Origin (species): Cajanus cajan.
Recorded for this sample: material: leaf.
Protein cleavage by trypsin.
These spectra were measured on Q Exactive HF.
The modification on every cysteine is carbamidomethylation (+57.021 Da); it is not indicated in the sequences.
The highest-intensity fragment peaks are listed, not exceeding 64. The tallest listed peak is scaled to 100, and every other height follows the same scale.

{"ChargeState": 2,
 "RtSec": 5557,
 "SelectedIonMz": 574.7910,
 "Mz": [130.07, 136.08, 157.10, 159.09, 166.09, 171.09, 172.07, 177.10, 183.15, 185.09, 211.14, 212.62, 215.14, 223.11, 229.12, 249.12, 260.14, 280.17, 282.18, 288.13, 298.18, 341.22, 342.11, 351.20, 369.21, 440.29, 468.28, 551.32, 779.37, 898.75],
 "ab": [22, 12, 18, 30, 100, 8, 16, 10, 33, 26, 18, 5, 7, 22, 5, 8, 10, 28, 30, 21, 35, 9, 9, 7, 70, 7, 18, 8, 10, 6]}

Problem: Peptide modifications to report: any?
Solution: No modification to report.

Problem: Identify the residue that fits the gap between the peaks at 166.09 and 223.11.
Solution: With a residue mass of 57.02, glycine (G) matches the gap of 57.02.

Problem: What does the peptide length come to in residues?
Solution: Residues: 11.

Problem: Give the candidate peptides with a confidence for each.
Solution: SPIAVTWNGGF, probability 99%

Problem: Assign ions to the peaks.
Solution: y1 166.09; y2 223.11; b2 185.09; b3 298.18; b4 369.21; b5 468.28; b3-H2O 280.17; b4-H2O 351.20; b6-H2O 551.32; a2 157.10; a4 341.22; a5 440.29; internal NG 172.07; internal PI-CO 183.15; internal PI 211.14; internal TW-CO 260.14; internal PIA 282.18; internal TW 288.13; imm. W 159.09

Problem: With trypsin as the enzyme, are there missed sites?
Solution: None present.

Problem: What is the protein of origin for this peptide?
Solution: Subtilisin-like protease (KK1_027735, A0A151S6P4), residues 751 to 761.

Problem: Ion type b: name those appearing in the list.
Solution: b2, b3, b4 and b5.